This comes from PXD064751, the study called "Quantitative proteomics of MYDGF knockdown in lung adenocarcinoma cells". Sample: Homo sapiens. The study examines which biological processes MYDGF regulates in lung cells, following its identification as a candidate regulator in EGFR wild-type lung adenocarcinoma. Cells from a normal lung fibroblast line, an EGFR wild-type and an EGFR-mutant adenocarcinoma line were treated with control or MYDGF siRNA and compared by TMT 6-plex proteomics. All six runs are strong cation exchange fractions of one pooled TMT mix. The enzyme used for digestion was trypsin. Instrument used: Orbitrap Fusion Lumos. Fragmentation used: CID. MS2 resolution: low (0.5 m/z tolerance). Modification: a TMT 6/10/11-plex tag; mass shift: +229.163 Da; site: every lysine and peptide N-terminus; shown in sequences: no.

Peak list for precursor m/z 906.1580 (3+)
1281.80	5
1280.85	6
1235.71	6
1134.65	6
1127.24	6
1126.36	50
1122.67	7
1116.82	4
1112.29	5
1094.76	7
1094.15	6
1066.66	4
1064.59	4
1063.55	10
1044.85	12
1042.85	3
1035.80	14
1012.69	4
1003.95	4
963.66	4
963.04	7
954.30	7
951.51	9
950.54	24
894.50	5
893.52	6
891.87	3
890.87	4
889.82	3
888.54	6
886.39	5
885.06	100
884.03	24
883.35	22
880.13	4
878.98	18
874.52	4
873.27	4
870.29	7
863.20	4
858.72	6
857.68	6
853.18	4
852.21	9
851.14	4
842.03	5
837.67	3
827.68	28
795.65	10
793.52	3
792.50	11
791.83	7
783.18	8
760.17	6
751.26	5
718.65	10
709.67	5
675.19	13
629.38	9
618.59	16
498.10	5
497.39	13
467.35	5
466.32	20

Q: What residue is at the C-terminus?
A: R, arginine.

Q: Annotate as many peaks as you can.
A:
  1126.36 b16 2+
  827.68 b11 2+
  884.03 b12 2+
  950.54 y8
  466.32 y4
  618.59 b7 2+
  1035.80 b15-H2O 2+
  675.19 b8 2+
  497.39 b5 2+
  1044.85 b15 2+
  792.50 y6
  1063.55 y9
  718.65 b9 2+
  629.38 y5
  951.51 y8 13C
  963.04 b14 2+
  1134.65 y10
  1235.71 b7
  893.52 y7
  467.35 y4 13C
  1064.59 y9 13C
  793.52 y6 13C

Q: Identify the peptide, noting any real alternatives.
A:
1. AKGYDLELSM[Oxidation]ALGTYYPPPR (prob. 0.99)

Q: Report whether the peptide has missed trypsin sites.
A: No cut occurred after K2, so the count is 1.

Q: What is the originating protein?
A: Helicase MOV-10 (MOV10, Q9HCE1), residues 280 to 299.